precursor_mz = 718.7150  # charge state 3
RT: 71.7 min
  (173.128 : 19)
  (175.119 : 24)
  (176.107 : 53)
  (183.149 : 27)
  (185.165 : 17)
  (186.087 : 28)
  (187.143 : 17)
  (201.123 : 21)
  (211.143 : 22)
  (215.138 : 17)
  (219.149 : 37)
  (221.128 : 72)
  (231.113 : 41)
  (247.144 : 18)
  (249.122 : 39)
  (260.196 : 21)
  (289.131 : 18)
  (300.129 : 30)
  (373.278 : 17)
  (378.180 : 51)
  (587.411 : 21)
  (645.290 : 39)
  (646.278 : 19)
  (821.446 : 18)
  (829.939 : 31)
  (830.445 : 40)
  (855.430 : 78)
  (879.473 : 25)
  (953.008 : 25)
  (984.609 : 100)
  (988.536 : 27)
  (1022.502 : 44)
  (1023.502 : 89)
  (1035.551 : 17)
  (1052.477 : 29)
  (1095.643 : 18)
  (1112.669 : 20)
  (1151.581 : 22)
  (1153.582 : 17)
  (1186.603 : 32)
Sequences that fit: {"FTFVEEC(+57.02)KQPNSVTILLK selected as M+1": "good"}
Chemical formula: C98H157N23O29S | Theoretical neutral mass: 2152.1238 Da | Measured neutral mass: 2153.123 Da (M+1 peak)
Fragment assignments: {"260.196": "y2 +LK", "373.278": "y3 +L", "187.143": "y3^2", "587.411": "y5 +TI", "984.609": "y9", "1112.669": "y10 +Q", "829.939": "y14^2", "879.473": "y15^2 +V", "953.008": "y16^2 +F", "249.122": "b2 +FT", "1095.643": "y10-NH3", "231.113": "b2-H2O", "378.180": "b3-H2O", "221.128": "a2", "830.445": "y14^2+i"}

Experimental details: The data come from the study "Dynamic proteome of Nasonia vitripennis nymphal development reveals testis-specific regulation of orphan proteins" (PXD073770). The sample was prepared from Nasonia vitripennis. The protease here was trypsin. Data acquired on Q Exactive HF.